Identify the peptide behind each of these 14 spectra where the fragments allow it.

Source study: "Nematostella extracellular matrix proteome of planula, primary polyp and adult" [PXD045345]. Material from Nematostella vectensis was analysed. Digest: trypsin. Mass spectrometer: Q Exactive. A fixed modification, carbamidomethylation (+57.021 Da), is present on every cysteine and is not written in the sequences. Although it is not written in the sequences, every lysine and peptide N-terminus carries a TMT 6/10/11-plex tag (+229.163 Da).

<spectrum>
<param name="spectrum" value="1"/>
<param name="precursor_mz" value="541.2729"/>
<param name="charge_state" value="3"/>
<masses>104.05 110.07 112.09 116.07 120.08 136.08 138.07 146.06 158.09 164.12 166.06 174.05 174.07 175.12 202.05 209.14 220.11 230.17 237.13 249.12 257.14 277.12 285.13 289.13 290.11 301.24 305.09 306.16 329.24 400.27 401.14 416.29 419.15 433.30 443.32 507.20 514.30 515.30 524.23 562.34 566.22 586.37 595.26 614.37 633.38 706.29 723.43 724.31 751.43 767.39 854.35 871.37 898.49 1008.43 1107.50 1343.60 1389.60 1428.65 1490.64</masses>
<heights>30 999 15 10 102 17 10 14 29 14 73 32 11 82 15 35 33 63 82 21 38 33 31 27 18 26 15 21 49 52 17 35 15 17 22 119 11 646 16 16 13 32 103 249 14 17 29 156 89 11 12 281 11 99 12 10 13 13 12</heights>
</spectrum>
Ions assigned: 175.12 y1+ +R; 306.16 y2+ +M; 524.23 y3+ +W(+31.99); 595.26 y4+ +A; 724.31 y5+ +E; 871.37 y6+ +F; 1008.43 y7+ +H; 1107.50 y8+ +V; 329.24 b1+ +V; 400.27 b2+ +A; 515.30 b3+ +D; 614.37 b4+ +V; 751.43 b5+ +H; 898.49 b6+ +F; 158.09 y1-NH3+; 289.13 y2-NH3+; 507.20 y3-NH3+; 706.29 y5-H2O+; 854.35 y6-NH3+; 301.24 a1+; 586.37 a4+; 723.43 a5+; 209.14 int(VH-CO); 237.13 int(VH); 249.12 int(FE-CO); 257.14 int(HF-CO); 277.12 int(FE); 285.13 int(HF); 290.11 int(AW(+31.99)); 401.14 int(EAW(+31.99)-H2O); 419.15 int(EAW(+31.99)); 566.22 int(FEAW(+31.99)); 104.05 M immonium; 110.07 H immonium; 112.09 R-NH3 immonium; 120.08 F immonium; 230.17 tag ion
Top hit: VADVHFEAW(+31.99)MR
ID confidence: highly likely, 90%
Theoretical neutral mass: 1620.7922 Da; Error: +2.9 ppm; Share of listed intensity explained: 90%

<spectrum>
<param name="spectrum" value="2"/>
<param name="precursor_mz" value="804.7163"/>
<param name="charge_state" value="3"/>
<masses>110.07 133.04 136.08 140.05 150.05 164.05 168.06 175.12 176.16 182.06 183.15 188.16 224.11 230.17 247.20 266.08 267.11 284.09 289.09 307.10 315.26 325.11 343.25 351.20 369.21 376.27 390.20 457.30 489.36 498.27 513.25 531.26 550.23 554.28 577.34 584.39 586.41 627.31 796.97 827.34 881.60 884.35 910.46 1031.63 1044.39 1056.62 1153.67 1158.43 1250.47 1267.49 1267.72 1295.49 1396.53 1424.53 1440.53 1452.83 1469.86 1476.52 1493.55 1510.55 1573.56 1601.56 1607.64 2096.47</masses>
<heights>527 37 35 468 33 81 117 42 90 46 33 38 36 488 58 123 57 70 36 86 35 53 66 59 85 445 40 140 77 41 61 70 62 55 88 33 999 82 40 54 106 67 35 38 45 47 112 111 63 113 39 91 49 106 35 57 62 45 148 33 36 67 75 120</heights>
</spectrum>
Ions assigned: 376.27 y1+ +K; 489.36 y2+ +I; 390.20 b1+ +C; 550.23 b2+ +C; 827.34 b4+ +YN; 884.35 b5+ +G; 1044.39 b6+ +C; 1158.43 b7+ +N; 1295.49 b8+ +H; 1424.53 b9+ +E; 584.39 y3-H2O+; 1267.49 a8+; 1396.53 a9+; 110.07 H immonium; 133.04 C(cam) immonium; 136.08 Y immonium; 230.17 tag ion
Top hit: CCYNGCNHECLIP(+15.99)IK
ID confidence: about even, 40%
Alternative assignments: CCYNGCNH(+15.99)ECLIPIK (less likely, 20%); anything else (about even, 40%)

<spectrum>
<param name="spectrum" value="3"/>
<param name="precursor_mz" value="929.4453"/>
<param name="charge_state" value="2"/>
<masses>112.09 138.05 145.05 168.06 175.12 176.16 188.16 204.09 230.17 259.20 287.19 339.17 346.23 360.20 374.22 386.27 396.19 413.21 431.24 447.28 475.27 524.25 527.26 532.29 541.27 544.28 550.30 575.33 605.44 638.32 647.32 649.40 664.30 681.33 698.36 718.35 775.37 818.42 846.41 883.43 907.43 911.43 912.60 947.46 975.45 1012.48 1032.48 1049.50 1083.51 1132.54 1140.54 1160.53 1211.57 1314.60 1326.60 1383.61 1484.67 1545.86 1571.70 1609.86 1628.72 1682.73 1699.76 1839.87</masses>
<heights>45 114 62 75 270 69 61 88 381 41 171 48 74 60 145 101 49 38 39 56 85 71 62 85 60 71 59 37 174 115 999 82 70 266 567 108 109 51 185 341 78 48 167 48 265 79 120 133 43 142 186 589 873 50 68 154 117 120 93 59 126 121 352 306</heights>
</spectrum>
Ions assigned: 175.12 y1+ +R; 360.20 y3+ +GQ; 544.28 y5+ +P(+15.99)A; 698.36 y7+ +PG; 883.43 y9+ +GQ; 1012.48 y10+ +E; 1083.51 y11+ +A; 1140.54 y12+ +G; 1211.57 y13+ +A; 1326.60 y14+ +D; 1383.61 y15+ +G; 1484.67 y16+ +T; 1571.70 y17+ +S; 287.19 b1+ +G; 374.22 b2+ +S; 475.27 b3+ +T; 532.29 b4+ +G; 647.32 b5+ +D; 718.35 b6+ +A; 775.37 b7+ +G; 846.41 b8+ +A; 975.45 b9+ +E; 1032.48 b10+ +G; 1160.53 b11+ +Q; 1314.60 b13+ +PG; 527.26 y5-NH3+; 681.33 y7-NH3+; 259.20 a1+; 346.23 a2+; 447.28 a3+; 818.42 a8+; 947.46 a9+; 1132.54 a11+; 339.17 int(PGP(+15.99)A); 396.19 int(QPGP(+15.99)); 524.25 int(PGP(+15.99)AGQ); 112.09 R-NH3 immonium; 230.17 tag ion
Top hit: GSTGDAGAEGQPGP(+15.99)AGQR
ID confidence: more likely than not, 70%
Alternative assignments: anything else (less likely, 30%)

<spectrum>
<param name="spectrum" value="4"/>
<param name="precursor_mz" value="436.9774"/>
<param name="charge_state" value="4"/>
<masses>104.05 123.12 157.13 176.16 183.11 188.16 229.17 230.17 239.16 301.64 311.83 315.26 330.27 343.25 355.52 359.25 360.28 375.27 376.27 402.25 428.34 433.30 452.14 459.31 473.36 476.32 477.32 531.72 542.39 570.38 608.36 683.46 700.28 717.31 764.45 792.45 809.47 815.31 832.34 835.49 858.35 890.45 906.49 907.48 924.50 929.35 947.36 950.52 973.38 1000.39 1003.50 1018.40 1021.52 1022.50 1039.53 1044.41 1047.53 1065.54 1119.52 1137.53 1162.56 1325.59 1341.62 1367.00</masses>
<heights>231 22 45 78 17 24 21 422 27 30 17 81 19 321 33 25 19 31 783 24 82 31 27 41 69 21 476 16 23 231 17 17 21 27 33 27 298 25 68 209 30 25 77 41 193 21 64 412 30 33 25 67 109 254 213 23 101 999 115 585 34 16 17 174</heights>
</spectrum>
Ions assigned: 376.27 y1+ +K; 477.32 y2+ +T; 239.16 y2++; 608.36 y3+ +M; 531.72 y7++; 343.25 b1+ +L; 570.38 b3+ +IN; 683.46 b4+ +L; 907.48 b6+ +AD(+37.95); 1022.50 b7+ +D; 1137.53 b8+ +D; 359.25 y1-NH3+; 459.31 y2-H2O+; 973.38 y6-H2O+; 1044.41 y7-H2O+; 890.45 b6-NH3+; 1119.52 b8-H2O+; 315.26 a1+; 428.34 a2+; 542.39 a3+; 452.14 int(NLAD(+37.95)); 104.05 M immonium; 230.17 tag ion
Top hit: LINLADDDMTK, carrying a calcium ion in place of two protons (+37.947 Da) at an undetermined site
ID confidence: highly likely, 90%

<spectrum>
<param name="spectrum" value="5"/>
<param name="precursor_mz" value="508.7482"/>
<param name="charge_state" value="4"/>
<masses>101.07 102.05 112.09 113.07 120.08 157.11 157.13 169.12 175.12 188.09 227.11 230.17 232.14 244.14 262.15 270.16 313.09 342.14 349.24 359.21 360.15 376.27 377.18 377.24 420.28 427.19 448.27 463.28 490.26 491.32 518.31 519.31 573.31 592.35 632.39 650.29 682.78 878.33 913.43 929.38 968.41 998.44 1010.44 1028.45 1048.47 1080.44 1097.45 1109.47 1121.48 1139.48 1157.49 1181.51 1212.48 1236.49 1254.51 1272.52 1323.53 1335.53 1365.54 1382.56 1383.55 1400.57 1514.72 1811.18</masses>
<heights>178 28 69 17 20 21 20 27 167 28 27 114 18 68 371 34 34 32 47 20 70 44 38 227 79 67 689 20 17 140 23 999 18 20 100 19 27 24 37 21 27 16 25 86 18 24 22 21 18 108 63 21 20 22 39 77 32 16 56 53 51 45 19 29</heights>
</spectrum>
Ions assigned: none made
Top hit: no confident match

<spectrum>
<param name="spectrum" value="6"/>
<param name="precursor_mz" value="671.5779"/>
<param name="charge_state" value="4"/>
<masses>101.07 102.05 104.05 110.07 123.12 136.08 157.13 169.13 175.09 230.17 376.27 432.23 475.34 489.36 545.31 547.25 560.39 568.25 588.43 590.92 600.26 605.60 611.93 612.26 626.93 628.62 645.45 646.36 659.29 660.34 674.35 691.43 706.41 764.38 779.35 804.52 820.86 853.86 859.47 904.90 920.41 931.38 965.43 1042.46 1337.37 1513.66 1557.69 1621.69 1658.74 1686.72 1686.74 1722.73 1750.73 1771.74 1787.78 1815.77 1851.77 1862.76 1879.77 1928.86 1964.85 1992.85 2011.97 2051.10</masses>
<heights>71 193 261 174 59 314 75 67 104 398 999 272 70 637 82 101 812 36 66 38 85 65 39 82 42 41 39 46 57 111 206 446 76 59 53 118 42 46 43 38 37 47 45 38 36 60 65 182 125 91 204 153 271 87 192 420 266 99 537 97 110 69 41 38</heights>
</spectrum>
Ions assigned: 376.27 y1+ +K; 489.36 y2+ +L; 560.39 y3+ +A; 691.43 y4+ +M; 804.52 y5+ +L; 432.23 b2+ +SD; 545.31 b3+ +L; 674.35 b4+ +E; 1621.69 b11+; 1750.73 b12+ +E; 1879.77 b13+ +E; 1992.85 b14+ +L; 1557.69 b11-CH4SO+; 1686.74 b12-CH4SO+; 1815.77 b13-CH4SO+; 1862.76 b13-NH3+; 1928.86 b14-CH4SO+; 646.36 a4+; 1722.73 a12+; 1851.77 a13+; 1964.85 a14+; 101.07 Q immonium; 102.05 E immonium; 104.05 M immonium; 136.08 Y immonium; 230.17 tag ion
Top hit: SDLEM(+15.99)QYETLQEELMALK plus a calcium ion in place of two protons (+37.947 Da), site not determined
ID confidence: highly likely, 90%

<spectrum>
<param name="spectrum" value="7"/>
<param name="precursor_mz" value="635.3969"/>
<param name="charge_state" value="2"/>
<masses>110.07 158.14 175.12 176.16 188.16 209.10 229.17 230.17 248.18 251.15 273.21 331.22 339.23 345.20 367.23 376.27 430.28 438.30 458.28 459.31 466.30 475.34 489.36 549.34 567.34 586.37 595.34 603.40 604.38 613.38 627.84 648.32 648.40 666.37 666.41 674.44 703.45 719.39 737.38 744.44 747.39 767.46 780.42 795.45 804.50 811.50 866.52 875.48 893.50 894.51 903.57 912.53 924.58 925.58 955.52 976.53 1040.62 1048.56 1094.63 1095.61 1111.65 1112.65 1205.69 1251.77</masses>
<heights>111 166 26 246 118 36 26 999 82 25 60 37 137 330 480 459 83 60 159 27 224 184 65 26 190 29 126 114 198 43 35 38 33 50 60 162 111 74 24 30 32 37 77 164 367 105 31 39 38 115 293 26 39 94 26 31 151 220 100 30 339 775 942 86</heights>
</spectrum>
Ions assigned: 376.27 y1+ +K; 489.36 y2+ +I; 603.40 y3+ +N; 674.44 y4+ +A; 811.50 y5+ +H; 924.58 y6+ +L; 345.20 b1+ +D; 458.28 b2+ +L; 595.34 b3+ +H; 666.37 b4+ +A; 780.42 b5+ +N; 893.50 b6+ +I; 586.37 y3-NH3+; 875.48 b6-H2O+; 430.28 a2+; 567.34 a3+; 110.07 H immonium; 230.17 tag ion; 925.58 y6+ M+1
Top hit: DLHANIK at M+1
ID confidence: highly likely, 90%
Theoretical neutral mass: 1267.7654 Da; Share of listed intensity explained: 34%

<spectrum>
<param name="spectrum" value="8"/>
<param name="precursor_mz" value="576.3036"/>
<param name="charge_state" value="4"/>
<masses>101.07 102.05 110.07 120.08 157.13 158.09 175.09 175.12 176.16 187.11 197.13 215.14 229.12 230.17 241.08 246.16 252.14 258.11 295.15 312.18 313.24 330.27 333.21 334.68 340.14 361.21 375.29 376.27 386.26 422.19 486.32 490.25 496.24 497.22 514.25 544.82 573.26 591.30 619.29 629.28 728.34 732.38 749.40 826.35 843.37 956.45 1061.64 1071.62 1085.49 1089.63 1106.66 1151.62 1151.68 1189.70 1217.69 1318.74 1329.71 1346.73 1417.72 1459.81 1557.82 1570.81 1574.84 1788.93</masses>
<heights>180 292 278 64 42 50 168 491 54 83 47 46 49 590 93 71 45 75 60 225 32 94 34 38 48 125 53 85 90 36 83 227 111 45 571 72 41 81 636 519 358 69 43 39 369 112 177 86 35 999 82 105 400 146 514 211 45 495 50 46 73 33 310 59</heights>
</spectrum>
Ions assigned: 175.12 y1+ +R; 312.18 y2+ +H; 514.25 y3+ +W(+15.99); 629.28 y4+ +D; 728.34 y5+ +V; 843.37 y6+ +D; 422.19 y6++; 956.45 y7+ +L; 1085.49 y8+ +E; 1570.81 y10+ +KQ; 361.21 b1+ +M; 490.25 b2+ +E; 619.29 b3+ +E; 732.38 b4+ +L; 1089.63 b5+ +K; 1217.69 b6+ +Q; 1346.73 b7+ +E; 1459.81 b8+ +L; 1574.84 b9+ +D; 1788.93 b11+ +VD; 158.09 y1-NH3+; 295.15 y2-NH3+; 496.24 y3-H2O+; 497.22 y3-NH3+; 826.35 y6-NH3+; 1071.62 b5-H2O+; 1329.71 b7-NH3+; 1557.82 b9-NH3+; 333.21 a1+; 591.30 a3+; 1061.64 a5+; 1189.70 a6+; 1318.74 a7+; 229.12 int(LD); 258.11 int(QE); 340.14 int(W(+15.99)H); 486.32 int(KQ); 101.07 Q immonium; 102.05 E immonium; 110.07 H immonium; 230.17 tag ion
Top hit: MEELKQELDVDW(+15.99)HR
ID confidence: more likely than not, 75%
Alternative assignments: anything else (less likely, 25%)

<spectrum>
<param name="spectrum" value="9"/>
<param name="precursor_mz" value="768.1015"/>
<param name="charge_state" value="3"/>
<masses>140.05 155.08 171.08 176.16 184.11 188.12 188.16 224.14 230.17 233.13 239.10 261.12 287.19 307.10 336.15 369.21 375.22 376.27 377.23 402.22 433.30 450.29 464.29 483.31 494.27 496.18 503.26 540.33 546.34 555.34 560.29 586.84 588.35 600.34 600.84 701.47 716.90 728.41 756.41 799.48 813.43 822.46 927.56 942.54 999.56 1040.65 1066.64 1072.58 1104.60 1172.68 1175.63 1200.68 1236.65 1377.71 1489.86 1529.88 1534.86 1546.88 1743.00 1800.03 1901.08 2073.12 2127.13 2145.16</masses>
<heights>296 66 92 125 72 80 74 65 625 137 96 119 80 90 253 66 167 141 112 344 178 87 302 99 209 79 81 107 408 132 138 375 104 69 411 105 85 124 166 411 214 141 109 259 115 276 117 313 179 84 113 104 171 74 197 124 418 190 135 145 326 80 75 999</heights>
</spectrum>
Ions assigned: 376.27 y1+ +K; 433.30 y2+ +G; 799.48 y6+; 1066.64 y9+ +PGL; 1489.86 y13+; 1546.88 y14+ +G; 1743.00 y16+ +PV; 1800.03 y17+ +G; 1901.08 y18+ +T; 287.19 b1+ +G; 402.22 b2+ +D; 503.26 b3+ +T; 560.29 b4+ +G; 756.41 b6+ +PV; 813.43 b7+ +G; 1236.65 b11+; 728.41 a6+; 230.17 tag ion
Top hit: GDTGPVGPP(+15.99)GRPGLP(+15.99)GPVGK
ID confidence: more likely than not, 65%
Alternative assignments: anything else (less likely, 35%)

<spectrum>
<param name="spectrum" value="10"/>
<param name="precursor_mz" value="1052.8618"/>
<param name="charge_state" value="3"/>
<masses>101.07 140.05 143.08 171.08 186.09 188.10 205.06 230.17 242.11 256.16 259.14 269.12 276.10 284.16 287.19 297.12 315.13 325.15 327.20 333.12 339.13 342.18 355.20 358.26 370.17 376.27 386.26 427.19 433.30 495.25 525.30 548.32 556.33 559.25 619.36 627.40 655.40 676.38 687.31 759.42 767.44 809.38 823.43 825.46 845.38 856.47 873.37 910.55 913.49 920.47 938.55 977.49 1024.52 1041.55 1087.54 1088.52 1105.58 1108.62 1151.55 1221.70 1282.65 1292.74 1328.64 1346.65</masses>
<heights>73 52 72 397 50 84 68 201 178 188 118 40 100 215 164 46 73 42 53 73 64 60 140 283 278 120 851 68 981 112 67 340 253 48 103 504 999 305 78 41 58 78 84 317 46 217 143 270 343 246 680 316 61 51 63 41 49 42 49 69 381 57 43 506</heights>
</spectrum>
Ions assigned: 376.27 y1+ +K; 433.30 y2+ +G; 548.32 y3+ +D; 619.36 y4+ +A; 676.38 y5+ +G; 920.47 y7+ +PM(+15.99); 977.49 y8+ +G; 1346.65 y12+; 287.19 b1+ +G; 386.26 b2+ +V; 556.33 b4+ +P(+15.99)G; 655.40 b5+ +V; 825.46 b7+ +P(+15.99)G; 938.55 b8+ +I; 1108.62 b10+ +P(+15.99)G; 1221.70 b11+ +L; 1292.74 b12+ +A; 759.42 y6-CH4SO+; 856.47 y7-CH4SO+; 913.49 y8-CH4SO+; 1041.55 y9-CH4SO+; 1087.54 y9-H2O+; 1088.52 y9-NH3+; 1282.65 y12-CH4SO+; 1328.64 y12-H2O+; 358.26 a2+; 627.40 a5+; 910.55 a8+; 143.08 int(P(+15.99)G-CO); 171.08 int(P(+15.99)G); 186.09 int(QG); 205.06 int(GM(+15.99)); 242.11 int(P(+15.99)GA); 276.10 int(M(+15.99)Q); 284.16 int(P(+15.99)GI); 297.12 int(QGE-H2O); 315.13 int(QGE); 333.12 int(GM(+15.99)Q); 355.20 int(P(+15.99)GLA); 370.17 int(P(+15.99)GAQ); 427.19 int(P(+15.99)GAQG); 559.25 int(P(+15.99)GLAGM(+15.99)); 101.07 Q immonium; 230.17 tag ion
Top hit: GVP(+15.99)GVP(+15.99)GIP(+15.99)GLAGM(+15.99)QGEP(+15.99)GAQGPM(+15.99)GADGK
ID confidence: more likely than not, 65%
Alternative assignments: GVP(+15.99)GVP(+15.99)GIP(+15.99)GLAGM(+15.99)QGEP(+15.99)GAQGP(+15.99)MGADGK (less likely, 10%); anything else (less likely, 25%)

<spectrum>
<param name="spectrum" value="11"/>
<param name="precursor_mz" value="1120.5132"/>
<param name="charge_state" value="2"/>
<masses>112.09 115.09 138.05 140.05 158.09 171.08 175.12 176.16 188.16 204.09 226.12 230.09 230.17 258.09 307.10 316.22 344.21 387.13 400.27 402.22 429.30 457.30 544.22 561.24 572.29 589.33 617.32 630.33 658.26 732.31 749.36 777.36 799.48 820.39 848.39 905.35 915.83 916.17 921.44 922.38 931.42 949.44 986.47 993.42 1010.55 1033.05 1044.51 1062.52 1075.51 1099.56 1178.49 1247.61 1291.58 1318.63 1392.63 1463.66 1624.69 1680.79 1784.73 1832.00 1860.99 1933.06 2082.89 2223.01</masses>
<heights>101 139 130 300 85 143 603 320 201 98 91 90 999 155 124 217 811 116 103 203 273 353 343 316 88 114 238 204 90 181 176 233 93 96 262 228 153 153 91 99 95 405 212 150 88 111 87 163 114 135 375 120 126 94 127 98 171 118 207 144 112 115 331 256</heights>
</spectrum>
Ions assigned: 175.12 y1+ +R; 561.24 y4+ +PCE; 732.31 y6+ +GN; 922.38 y7+ +W(+3.99); 993.42 y8+ +A; 1178.49 y10+ +GQ; 1291.58 y11+ +I; 1392.63 y12+ +T; 1463.66 y13+ +A; 344.21 b1+ +N; 457.30 b2+ +L; 617.32 b3+ +C; 777.36 b4+ +C; 848.39 b5+ +A; 949.44 b6+ +T; 1062.52 b7+ +I; 1247.61 b9+ +GQ; 1318.63 b10+ +A; 158.09 y1-NH3+; 544.22 y4-NH3+; 658.26 y5-NH3+; 905.35 y7-NH3+; 931.42 b6-H2O+; 1044.51 b7-H2O+; 316.22 a1+; 429.30 a2+; 589.33 a3+; 749.36 a4+; 820.39 a5+; 921.44 a6+; 230.09 int(PC-CO); 258.09 int(PC); 387.13 int(PCE); 112.09 R-NH3 immonium; 230.17 tag ion
Top hit: NLCCATIGQAW(+3.99)GNPCER
ID confidence: highly likely, 90%
Theoretical neutral mass: 2239.0135 Da; Error: -0.8 ppm; Share of listed intensity explained: 64%

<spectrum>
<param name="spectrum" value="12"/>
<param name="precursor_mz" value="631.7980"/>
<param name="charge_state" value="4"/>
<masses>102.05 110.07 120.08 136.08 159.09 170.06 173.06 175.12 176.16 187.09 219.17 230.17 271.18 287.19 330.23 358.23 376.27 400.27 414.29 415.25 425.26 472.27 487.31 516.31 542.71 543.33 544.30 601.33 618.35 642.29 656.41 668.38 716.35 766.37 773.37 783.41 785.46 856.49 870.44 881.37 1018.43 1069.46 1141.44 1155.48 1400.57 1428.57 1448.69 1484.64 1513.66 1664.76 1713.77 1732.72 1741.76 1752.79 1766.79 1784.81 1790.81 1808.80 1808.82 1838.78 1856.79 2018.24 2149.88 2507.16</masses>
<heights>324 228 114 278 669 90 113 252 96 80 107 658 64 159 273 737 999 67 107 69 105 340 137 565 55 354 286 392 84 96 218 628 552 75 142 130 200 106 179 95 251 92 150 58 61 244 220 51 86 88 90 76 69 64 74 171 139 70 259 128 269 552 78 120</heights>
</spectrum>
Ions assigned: 376.27 y1+ +K; 668.38 y3+ +YE; 783.41 y4+ +D; 870.44 y5+ +S; 1664.76 y11+; 1808.82 y13+ +GS; 287.19 b1+ +G; 358.23 b2+ +A; 544.30 b3+ +W; 601.33 b4+ +G; 716.35 b5+ +D; 773.37 b6+ +G; 1428.57 b11+; 1741.76 b14+ +LLS; 1856.79 b15+ +D; 487.31 y2-H2O+; 766.37 y4-NH3+; 1790.81 y13-H2O+; 1838.78 b15-H2O+; 330.23 a2+; 516.31 a3+; 1400.57 a11+; 1713.77 a14+; 173.06 int(GD); 102.05 E immonium; 136.08 Y immonium; 159.09 W immonium; 230.17 tag ion
Top hit: GAWGDGSSEWQLLSDYEK plus a calcium ion in place of two protons (+37.947 Da), site not determined
ID confidence: highly likely, 90%

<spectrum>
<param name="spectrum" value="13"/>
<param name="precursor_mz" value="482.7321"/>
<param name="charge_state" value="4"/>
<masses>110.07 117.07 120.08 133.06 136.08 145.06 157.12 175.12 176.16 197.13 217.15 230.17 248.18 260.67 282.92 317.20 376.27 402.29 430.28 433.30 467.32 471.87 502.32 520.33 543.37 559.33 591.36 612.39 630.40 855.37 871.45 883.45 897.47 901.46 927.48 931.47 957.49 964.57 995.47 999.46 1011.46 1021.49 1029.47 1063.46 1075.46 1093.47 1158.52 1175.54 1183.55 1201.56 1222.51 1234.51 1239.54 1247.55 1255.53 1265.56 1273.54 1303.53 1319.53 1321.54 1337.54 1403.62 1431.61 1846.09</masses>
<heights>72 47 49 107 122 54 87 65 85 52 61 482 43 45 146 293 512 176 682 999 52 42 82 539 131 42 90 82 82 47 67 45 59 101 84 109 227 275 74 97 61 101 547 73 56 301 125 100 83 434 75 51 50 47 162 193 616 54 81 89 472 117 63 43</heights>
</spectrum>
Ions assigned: 376.27 y1+ +K; 433.30 y2+ +G; 217.15 y2++; 520.33 y3+ +S; 260.67 y3++; 591.36 y4+ +A; 317.20 b1+ +S; 430.28 b2+ +I; 543.37 b3+ +I; 630.40 b4+ +S; 1222.51 b8+; 1337.54 b9+ +D; 502.32 y3-H2O+; 855.37 y6-H2O+; 1234.51 y9-CH4SO+; 1321.54 y10-CH4SO+; 612.39 b4-H2O+; 1158.52 b8-CH4SO+; 1273.54 b9-CH4SO+; 1319.53 b9-H2O+; 1431.61 b11-CH4SO+; 402.29 a2+; 117.07 int(SG-CO); 145.06 int(SG); 136.08 Y immonium; 230.17 tag ion
Top hit: SIISM(+15.99)YDEDASGK with a calcium ion in place of two protons (+37.947 Da) (unlocalised)
ID confidence: highly likely, 90%

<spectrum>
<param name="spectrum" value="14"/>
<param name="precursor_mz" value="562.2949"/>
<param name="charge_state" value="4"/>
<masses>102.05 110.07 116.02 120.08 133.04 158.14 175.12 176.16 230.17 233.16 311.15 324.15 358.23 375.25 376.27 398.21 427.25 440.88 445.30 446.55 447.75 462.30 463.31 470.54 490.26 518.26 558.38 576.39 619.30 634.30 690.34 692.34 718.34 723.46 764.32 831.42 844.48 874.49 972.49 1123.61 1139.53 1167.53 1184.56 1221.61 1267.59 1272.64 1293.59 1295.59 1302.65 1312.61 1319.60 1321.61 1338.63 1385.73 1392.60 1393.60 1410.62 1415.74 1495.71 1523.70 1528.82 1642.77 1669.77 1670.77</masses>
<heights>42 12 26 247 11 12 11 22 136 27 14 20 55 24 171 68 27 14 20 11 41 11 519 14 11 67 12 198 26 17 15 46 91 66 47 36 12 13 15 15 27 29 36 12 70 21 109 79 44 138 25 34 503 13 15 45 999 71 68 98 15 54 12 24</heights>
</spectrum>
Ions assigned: none made
Top hit: unidentified